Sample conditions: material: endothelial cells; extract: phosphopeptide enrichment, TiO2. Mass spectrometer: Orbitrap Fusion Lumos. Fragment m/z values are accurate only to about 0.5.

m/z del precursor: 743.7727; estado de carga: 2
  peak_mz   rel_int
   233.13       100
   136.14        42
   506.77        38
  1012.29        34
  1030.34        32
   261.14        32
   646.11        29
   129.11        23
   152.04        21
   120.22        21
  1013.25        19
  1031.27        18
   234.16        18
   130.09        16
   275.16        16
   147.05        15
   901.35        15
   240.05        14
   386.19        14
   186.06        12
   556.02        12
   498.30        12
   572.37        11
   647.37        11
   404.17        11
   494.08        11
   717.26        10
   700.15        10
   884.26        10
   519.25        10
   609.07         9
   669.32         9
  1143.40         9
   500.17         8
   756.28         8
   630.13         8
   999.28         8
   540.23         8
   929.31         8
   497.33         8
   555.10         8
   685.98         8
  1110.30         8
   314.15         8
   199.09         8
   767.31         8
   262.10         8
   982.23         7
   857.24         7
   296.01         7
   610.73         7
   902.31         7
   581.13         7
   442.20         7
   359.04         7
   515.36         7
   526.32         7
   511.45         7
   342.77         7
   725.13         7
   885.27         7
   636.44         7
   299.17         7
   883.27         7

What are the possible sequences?
FLES[+79.9663]DS[+79.9663]EDEKK
Match confidence: 98%

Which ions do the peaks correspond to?
y1 at 147.05, y2 at 275.16, y3 at 404.17, y4 at 519.25, b2 at 261.14, y1-H2O at 129.11, y3-H2O at 386.19, y6-H3PO4 at 717.26, y6-H3PO4++ at 359.04, y8-H3PO4 at 999.28, y8-H3PO4++ at 500.17, a2 at 233.13

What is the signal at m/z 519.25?
The peak at m/z 519.25 is y4: the last 4 residues (DEKK), charge 1+.

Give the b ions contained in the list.
b2.